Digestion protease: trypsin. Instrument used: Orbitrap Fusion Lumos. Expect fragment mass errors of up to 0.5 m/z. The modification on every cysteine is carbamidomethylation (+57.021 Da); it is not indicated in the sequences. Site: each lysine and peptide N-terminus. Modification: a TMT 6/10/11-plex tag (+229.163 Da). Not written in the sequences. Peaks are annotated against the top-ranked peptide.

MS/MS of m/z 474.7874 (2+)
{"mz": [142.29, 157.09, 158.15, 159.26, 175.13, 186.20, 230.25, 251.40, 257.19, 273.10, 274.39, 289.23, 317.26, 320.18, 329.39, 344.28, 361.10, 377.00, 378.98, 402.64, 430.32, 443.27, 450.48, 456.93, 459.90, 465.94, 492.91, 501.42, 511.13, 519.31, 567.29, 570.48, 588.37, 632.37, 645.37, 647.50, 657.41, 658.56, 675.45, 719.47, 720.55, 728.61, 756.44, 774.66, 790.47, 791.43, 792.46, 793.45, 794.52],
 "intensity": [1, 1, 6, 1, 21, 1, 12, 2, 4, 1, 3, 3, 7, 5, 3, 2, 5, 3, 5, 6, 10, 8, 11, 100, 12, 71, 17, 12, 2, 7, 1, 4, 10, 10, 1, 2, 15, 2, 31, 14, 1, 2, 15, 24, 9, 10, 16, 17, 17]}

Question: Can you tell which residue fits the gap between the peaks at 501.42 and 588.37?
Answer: The match is serine (S): gap 86.95, residue mass 87.03.

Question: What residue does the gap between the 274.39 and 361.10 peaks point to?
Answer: Peak-to-peak difference 86.71; matches serine (S), residue mass 87.03.

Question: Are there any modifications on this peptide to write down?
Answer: No modification to report.

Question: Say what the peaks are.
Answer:
  175.13 y1
  274.39 y2
  361.10 y3
  519.31 y5
  632.37 y6
  317.26 b1
  430.32 b2
  501.42 b3
  588.37 b4
  675.45 b5
  157.09 y1-H2O
  158.15 y1-NH3
  257.19 y2-NH3
  570.48 b4-H2O
  657.41 b5-H2O
  756.44 b6-H2O
  289.23 a1
  647.50 a5
  465.94 precursor-H2O++
  658.56 b5-H2O 13C

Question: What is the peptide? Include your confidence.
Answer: {"SIASSVR": "99%"}